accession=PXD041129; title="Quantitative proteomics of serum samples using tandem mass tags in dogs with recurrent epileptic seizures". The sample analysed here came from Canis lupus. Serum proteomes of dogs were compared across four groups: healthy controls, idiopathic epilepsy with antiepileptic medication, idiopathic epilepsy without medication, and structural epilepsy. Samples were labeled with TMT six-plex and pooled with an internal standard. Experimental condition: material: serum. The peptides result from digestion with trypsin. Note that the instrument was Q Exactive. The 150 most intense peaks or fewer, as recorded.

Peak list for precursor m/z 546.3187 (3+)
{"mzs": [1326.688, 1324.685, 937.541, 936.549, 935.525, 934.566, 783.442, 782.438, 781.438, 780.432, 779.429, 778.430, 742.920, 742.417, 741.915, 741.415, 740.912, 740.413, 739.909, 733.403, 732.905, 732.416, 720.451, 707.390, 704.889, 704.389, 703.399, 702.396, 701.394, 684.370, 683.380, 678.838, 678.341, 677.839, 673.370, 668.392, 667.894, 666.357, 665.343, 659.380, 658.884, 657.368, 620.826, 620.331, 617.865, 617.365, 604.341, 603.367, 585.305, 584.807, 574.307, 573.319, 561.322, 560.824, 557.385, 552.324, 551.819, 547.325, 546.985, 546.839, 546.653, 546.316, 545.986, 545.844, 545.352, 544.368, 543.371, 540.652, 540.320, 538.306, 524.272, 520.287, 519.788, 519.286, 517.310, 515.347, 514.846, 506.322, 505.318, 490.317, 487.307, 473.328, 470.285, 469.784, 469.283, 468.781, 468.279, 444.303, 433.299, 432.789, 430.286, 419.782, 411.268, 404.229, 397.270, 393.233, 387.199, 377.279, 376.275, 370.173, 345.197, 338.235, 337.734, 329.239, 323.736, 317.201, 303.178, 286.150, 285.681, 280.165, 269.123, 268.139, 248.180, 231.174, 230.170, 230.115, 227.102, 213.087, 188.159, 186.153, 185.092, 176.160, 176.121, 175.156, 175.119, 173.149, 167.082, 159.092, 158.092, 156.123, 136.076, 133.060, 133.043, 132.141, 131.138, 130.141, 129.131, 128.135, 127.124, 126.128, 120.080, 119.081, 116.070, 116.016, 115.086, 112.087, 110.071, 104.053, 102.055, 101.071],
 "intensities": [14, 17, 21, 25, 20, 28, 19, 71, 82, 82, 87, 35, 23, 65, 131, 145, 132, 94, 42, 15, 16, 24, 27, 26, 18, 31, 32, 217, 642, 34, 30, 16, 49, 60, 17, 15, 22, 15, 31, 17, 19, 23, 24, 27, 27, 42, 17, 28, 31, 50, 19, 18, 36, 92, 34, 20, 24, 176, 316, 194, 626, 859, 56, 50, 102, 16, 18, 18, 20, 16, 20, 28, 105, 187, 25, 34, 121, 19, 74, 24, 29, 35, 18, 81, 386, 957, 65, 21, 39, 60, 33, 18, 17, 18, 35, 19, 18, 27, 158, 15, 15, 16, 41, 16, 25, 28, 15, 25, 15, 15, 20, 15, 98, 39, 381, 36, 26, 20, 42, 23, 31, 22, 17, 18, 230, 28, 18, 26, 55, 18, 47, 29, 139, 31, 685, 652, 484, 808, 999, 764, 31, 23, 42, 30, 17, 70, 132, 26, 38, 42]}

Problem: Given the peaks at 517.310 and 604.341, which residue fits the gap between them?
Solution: The gap amounts to 87.031; the matching residue is serine (S) at residue mass 87.032.

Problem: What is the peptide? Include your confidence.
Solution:
- [+229.1629]-SK[+229.1629]FDPSLTQR: near certain

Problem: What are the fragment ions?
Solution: imm Q (101.071) | imm R-NH3 (112.087) | imm F (120.080) | tag reporter (126.128) | tag reporter (127.124) | tag reporter (128.135) | tag reporter (129.131) | tag reporter (130.141) | tag reporter (131.138) | tag reporter+i (132.141) | y1-NH3 (158.092) | y1 (175.119) | y1+i (176.121) | cleaved tag (230.170) | cleaved tag+i (231.174) | y2-NH3 (286.150) | y2 (303.178) | b1 (317.201) | b2²⁺ (337.734) | b2²⁺+i (338.235) | y3-NH3 (387.199) | y3 (404.229) | b3²⁺ (411.268) | b4²⁺ (468.781) | b4²⁺+i (469.283) | b4²⁺+2i (469.784) | b4²⁺+3i (470.285) | y4 (517.310) | precursor-H2O³⁺ (540.320) | precursor-H2O³⁺+i (540.652) | precursor³⁺ (546.316) | precursor³⁺+i (546.653) | precursor³⁺+2i (546.985) | b6-H2O²⁺ (551.819) | b6-H2O²⁺+i (552.324) | b6²⁺ (560.824) | b6²⁺+i (561.322) | y5 (604.341) | b7²⁺ (617.365) | b7²⁺+i (617.865) | b8-H2O²⁺ (658.884) | b8-H2O²⁺+i (659.380) | b8²⁺ (667.894) | b8²⁺+i (668.392) | y6-H2O (683.380) | y6-NH3 (684.370) | y6 (701.394) | y6+i (702.396) | y6+2i (703.399) | b4 (936.549)

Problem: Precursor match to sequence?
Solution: Theoretical m/z = 546.3189, thus error = -0.4 ppm.

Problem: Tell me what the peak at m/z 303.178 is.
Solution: The signal at m/z 303.178 corresponds to y2, namely the last 2 residues (QR), charge 1+.

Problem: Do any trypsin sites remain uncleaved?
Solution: No cut occurred after K2, so the count is 1.